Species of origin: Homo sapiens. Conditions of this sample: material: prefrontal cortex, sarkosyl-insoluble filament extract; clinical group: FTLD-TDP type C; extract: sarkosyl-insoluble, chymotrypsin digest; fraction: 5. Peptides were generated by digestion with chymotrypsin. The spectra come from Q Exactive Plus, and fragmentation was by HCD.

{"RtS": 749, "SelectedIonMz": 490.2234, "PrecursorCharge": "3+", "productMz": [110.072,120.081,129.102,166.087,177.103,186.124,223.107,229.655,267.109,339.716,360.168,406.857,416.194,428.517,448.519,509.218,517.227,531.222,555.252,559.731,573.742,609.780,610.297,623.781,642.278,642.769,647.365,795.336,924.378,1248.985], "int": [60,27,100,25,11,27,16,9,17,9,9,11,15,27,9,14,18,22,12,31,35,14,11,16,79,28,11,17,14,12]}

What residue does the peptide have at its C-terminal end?
Residue: phenylalanine (F).

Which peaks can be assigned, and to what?
110.07 → imm(H)
120.08 → imm(F)
166.09 → y1
186.12 → b2
223.11 → y2
267.11 → HE internal
360.17 → y3
428.52 → y10^3
509.22 → y8^2
555.25 → b9^2
573.74 → y9^2
623.78 → b10^2
642.28 → y10^2

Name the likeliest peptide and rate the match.
GKHEERQDEHGF
Confidence in the match: 99%
Close rivals: none found